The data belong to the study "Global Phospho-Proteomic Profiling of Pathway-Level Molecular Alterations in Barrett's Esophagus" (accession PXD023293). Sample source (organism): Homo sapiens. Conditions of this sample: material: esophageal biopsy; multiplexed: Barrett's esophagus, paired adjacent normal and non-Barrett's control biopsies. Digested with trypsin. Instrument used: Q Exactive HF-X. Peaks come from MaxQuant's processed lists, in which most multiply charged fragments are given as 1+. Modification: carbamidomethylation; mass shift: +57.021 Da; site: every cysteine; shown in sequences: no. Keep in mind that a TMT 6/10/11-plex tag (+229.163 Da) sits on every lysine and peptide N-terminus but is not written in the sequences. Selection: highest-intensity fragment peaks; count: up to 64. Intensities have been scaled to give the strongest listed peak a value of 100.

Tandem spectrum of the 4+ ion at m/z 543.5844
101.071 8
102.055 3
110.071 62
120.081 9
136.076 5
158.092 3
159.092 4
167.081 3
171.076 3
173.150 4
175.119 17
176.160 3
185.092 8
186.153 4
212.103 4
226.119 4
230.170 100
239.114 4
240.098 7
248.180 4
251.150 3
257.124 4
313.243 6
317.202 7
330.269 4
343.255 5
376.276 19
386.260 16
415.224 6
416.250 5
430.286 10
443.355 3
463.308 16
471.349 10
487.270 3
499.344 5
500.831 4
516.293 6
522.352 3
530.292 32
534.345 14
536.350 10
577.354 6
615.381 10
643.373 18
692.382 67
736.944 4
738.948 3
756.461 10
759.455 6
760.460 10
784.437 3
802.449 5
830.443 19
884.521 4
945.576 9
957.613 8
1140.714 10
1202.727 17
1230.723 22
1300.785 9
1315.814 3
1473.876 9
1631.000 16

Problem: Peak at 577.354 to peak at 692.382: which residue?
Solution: The separation is 115.028, consistent with aspartate (D) at residue mass 115.027.

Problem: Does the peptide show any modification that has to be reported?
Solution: Nope.

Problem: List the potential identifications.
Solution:
1) SIFDHIKLPQASK - 99%

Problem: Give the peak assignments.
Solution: 101.07 immonium Q; 110.07 immonium H; 120.08 immonium F; 230.17 cleaved tag; 317.20 b(1); 376.28 y(1); 415.22 b(5)++; 430.29 b(2); 463.31 y(2); 534.35 y(3); 577.35 b(3); 692.38 b(4); 759.46 y(5)